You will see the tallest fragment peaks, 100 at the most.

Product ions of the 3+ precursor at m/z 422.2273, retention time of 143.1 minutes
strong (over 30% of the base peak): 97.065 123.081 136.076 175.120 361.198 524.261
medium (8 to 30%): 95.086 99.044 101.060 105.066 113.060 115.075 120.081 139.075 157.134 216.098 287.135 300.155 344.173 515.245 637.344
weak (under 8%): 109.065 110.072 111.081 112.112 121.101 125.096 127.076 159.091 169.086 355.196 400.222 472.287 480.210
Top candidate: SQAIDLLYWR [very strong, 99%]
Molecular formula: C59H89N15O16; Precursor mass error: -0.9 ppm; Cleavages seen: 8 of 9; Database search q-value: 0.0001; Protein's organism: Mus musculus; Order not fixed by the main ion series: S1-Q2
Matched peaks:
175.120,y1
361.198,y2
524.261,y3
637.344,y4
216.098,b2
287.135,b3
400.222,b4
515.245,b5
344.173,y2-NH3
300.155,int AID
136.076,imm(Y)
159.091,imm(W)

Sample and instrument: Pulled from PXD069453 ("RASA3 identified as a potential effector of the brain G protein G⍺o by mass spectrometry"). The sample is from Mus musculus. The sample: material: whole brain lysate immunoprecipitate; treatment: anti-Gαo IP, GDP; dose: 100 µM nucleotide; extract: gel plug in-gel tryptic digest. The digest was prepared with trypsin. Instrument of acquisition: Q Exactive Plus.